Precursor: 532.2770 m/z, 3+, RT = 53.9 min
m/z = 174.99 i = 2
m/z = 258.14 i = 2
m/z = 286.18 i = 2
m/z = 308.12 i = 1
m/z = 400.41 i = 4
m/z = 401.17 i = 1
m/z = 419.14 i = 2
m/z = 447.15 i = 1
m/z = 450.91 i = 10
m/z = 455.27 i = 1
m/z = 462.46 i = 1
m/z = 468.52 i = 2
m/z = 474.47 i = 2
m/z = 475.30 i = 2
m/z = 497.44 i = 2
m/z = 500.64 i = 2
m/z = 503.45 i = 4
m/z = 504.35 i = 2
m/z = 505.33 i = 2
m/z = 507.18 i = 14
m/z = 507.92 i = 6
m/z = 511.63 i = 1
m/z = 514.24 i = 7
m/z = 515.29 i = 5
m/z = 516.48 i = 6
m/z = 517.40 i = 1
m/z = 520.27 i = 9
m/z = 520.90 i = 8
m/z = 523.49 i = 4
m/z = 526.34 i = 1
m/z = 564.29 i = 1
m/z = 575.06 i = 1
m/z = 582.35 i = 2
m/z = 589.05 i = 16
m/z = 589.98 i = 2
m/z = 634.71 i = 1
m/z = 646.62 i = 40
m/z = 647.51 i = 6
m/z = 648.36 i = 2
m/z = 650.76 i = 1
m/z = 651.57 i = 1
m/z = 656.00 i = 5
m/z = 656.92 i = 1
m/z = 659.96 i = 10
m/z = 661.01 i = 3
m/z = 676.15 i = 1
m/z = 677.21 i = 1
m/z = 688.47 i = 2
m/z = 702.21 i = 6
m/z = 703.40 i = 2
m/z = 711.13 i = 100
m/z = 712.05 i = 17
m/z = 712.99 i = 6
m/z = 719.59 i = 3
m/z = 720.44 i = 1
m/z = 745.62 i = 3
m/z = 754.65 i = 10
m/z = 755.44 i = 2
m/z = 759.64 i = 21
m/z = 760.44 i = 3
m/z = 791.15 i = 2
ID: SSEDYLTALGNLRR
Match probability: 99%
Modified residues: none
Chemical formula: C67H111N21O24
Monoisotopic mass: 1593.8111 Da
Intensity explained: 53%
Measured neutral mass: 1593.809 Da
Order taken from the database: S2-E3, A8-R14
Marked peaks: 286.18 -> b3-H2O, 400.41 -> y7²⁺, 419.14 -> b4, 450.91 -> y8²⁺, 507.18 -> y9²⁺, 582.35 -> b5, 589.05 -> y10²⁺, 646.62 -> y11²⁺, 711.13 -> y12²⁺ or b13²⁺, 754.65 -> y13²⁺

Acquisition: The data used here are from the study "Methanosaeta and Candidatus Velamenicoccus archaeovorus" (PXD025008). Conditions of this sample: run type: fraction series; organism: Methanosaeta and Candidatus Velamenicoccus archaeovorus (enrichment culture); material: cells; medium: methanogenic medium with limonene as carbon source; extract: 10 000 S pellet (10kS cells); fraction: gel slice 01. Digested with trypsin. Acquired on LTQ Orbitrap Velos with CID. Fragments were measured at unit resolution, so match them within 0.5 m/z.